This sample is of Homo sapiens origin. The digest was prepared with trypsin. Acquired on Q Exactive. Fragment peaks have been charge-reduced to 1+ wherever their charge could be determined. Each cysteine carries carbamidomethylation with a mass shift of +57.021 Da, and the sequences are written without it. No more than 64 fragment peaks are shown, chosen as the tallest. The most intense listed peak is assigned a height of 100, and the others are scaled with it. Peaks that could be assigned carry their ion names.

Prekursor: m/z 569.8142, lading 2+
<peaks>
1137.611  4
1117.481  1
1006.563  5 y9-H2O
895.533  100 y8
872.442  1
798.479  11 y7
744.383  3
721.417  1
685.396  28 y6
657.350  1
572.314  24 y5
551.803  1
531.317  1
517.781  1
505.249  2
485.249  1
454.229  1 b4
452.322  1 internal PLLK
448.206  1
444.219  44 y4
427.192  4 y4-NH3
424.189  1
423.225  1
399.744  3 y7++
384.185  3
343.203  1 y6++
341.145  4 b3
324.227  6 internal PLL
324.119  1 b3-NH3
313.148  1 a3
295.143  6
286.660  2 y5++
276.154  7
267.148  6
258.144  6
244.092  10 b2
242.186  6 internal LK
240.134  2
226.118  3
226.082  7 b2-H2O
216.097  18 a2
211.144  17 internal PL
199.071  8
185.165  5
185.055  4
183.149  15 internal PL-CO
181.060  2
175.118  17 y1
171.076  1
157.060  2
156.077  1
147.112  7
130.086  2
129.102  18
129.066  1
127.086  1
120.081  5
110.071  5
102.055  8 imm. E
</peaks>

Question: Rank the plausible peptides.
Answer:
1) NEPLLKPGDR, 0.99

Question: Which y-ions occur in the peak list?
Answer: y1, y4, y5, y6, y7 and y8.

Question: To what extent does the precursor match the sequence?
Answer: By calculation the m/z is 569.8144, which means an error of -0.3 ppm.

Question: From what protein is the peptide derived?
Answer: Disco-interacting protein 2 homolog A (DIP2A, Q14689), residues 389 to 398.

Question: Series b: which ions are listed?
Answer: b2, b3 and b4.